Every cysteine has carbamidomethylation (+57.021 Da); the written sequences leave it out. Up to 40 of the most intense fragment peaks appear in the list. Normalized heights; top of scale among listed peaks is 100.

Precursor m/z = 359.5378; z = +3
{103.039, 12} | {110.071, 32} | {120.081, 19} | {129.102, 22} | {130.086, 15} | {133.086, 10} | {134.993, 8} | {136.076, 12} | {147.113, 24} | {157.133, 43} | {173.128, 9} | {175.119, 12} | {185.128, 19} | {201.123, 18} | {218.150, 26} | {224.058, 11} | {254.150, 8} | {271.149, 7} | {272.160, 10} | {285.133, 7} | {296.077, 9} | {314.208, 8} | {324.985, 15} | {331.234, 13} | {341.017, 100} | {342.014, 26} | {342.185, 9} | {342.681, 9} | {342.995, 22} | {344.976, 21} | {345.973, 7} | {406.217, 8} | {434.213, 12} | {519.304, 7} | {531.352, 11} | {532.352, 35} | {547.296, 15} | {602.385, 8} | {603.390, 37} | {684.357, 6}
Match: RNYLHFVK
Confidence: 98%
Other possibilities: nothing close
Modifications: none | Stretches of unproven order: R1-N2, F6-V7
Fragment matches:
imm(H)	110.071
imm(F)	120.081
y1-H2O	129.102
y1-NH3	130.086
imm(Y)	136.076
y1	147.113
b2	271.149
b5^2	342.681
a3	406.217
b3	434.213
a4	519.304
b4	547.296
b5	684.357
Likely also present: LASIIAK, charge 2, m/z 358.24; its peaks: b2 185.128, y2 218.150, b3 272.160, y3 331.234, y5 531.352, y6 602.385

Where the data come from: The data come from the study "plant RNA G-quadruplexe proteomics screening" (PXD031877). The origin of the sample is Arabidopsis thaliana. The sample: material: 7-day-old seedling lysate. Protein digestion was performed with trypsin. Instrument for these spectra: Q Exactive HF-X.